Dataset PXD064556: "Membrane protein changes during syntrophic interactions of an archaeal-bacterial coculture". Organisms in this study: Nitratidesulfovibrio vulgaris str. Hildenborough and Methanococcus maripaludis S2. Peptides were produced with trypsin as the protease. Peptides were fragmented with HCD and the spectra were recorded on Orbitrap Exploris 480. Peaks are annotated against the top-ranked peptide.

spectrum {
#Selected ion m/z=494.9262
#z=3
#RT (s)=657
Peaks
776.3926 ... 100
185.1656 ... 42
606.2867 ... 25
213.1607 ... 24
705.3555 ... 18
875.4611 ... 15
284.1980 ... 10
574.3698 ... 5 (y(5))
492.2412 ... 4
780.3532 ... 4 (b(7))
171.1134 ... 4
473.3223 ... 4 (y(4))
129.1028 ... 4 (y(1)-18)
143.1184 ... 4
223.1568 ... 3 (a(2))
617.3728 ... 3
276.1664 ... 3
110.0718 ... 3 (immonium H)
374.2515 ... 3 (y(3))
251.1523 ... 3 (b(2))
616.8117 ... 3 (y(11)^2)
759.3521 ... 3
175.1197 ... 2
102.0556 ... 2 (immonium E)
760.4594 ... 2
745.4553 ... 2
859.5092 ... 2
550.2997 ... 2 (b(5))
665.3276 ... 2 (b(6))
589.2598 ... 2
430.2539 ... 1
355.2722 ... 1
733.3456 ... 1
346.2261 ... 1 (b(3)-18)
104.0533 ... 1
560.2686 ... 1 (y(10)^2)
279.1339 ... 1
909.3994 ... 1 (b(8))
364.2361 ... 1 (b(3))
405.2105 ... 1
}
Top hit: HILGEDDETVARK
Confidence: good
Theoretical neutral mass: 1481.7474 Da
Mass error: +6.3 ppm
Share of listed intensity explained: 13%
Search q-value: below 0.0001
Neutral mass: 1481.757 Da
Order taken from the database: H1-I2, G4-E5, A11-K13
Probably co-isolated: IVAVNSETR, charge 2, m/z 494.78; its peaks: y(1) 175.1197, b(2) 213.1607, y(2) 276.1664, b(3) 284.1980, y(3) 405.2105, y(4) 492.2412, y(5) 606.2867, y(6) 705.3555, y(7) 776.3926, y(8) 875.4611